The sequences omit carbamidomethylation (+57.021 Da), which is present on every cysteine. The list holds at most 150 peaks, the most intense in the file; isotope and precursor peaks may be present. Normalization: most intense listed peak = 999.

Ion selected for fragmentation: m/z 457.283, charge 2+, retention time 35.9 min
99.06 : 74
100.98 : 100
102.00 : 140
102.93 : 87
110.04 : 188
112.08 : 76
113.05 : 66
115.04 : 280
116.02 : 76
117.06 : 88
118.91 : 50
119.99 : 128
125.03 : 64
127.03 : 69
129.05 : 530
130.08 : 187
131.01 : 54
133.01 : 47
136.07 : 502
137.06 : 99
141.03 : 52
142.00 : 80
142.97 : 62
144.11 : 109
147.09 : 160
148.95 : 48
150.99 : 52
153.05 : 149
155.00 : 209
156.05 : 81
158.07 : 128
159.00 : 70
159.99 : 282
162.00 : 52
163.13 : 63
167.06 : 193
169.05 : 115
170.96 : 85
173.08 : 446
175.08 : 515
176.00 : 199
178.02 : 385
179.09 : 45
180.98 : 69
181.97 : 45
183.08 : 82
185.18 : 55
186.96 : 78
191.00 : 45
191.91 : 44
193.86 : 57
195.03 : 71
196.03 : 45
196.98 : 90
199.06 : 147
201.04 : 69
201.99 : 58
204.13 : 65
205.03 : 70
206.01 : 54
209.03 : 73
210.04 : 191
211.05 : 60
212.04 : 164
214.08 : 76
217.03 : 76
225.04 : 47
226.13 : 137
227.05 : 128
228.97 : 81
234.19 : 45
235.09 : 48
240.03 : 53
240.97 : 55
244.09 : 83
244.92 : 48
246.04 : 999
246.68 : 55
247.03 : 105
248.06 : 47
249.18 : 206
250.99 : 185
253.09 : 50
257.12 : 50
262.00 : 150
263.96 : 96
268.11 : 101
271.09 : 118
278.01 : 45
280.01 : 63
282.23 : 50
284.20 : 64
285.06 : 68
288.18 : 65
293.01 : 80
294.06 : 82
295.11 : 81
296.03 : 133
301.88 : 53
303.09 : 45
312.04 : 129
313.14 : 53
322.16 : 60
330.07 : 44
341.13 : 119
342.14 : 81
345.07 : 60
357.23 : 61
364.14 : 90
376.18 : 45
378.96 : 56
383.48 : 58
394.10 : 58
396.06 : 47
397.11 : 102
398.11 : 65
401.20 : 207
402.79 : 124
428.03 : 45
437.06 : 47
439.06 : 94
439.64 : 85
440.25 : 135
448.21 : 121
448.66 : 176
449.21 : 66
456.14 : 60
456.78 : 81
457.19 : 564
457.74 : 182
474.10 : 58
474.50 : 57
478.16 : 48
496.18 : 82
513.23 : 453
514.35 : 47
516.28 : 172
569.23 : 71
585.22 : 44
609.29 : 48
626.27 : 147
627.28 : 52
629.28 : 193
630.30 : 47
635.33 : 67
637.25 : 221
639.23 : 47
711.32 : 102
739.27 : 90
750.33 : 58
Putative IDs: {"QRIDLLR": "almost certain"}
Monoisotopic mass: 912.5505 Da
Matched intensity: 15%
Backbone bonds with an ion: 5 of 6
Neutral mass: 912.551 Da
Order not shown by the fragments: Q1-R2
Fragment matches: a1 = 100.98, y1-NH3 = 158.07, y1 = 175.08, b2-NH3 = 268.11, b2 = 285.06, y2 = 288.18, y3 = 401.20, precursor-H2O++ = 448.21, b4-NH3 = 496.18, b4 = 513.23, b4 M+1 = 514.35, y4 = 516.28, b5-NH3 = 609.29, b5 = 626.27, b5 M+1 = 627.28, y5 = 629.28, y5 M+1 = 630.30

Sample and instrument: The digestion used trypsin. Dissociation method: HCD. Fragments were measured at unit resolution, so match them within 0.5 m/z.